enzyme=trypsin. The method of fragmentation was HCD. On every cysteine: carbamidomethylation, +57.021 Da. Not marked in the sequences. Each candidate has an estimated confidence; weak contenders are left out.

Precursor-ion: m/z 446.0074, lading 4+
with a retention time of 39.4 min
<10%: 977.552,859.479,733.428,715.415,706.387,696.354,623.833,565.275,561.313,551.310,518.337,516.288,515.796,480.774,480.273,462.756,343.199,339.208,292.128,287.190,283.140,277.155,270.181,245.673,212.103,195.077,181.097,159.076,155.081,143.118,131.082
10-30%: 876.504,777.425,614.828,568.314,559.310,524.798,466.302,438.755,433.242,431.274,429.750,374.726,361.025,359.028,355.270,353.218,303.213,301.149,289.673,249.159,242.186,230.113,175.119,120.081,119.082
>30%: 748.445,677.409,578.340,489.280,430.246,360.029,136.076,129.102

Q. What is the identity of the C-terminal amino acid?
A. Arginine [R].

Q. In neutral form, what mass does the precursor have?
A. Take the m/z, subtract 1.00728, multiply what remains by 4, and you get 1780.000 Da.

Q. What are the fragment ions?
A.
Imm-F: 120.081
internal-SA-CO: 131.082
Imm-Y: 136.076
internal-SA: 159.076
y1: 175.119
internal-TQ-H2O: 212.103
internal-TQ: 230.113
b2: 242.186
internal-LY-CO: 249.159
internal-LY: 277.155
internal-ATQ-H2O: 283.140
y4++: 289.673
internal-YQ: 292.128
internal-ATQ: 301.149
y2: 303.213
y5++: 339.208
b3: 355.270
y6++: 374.726
y7-NH3++: 430.246
y3: 431.274
y7++: 438.755
y8-H2O++: 480.273
y8-H2O++ isotope: 480.774
y8++: 489.280
y9-H2O++: 515.796
y9-NH3++: 516.288
b4: 518.337
y9++: 524.798
y10-H2O++: 559.310
y4-NH3: 561.313
y10++: 568.314
y4: 578.340
y11-NH3++: 623.833
y5: 677.409
b6-H2O: 715.415
b6: 733.428
y6: 748.445
y7-NH3: 859.479
y7: 876.504
y8: 977.552

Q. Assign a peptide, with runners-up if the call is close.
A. LKLYQSATQAVFQKR
Match confidence: 99%

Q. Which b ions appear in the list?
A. b2, b3, b4 and b6.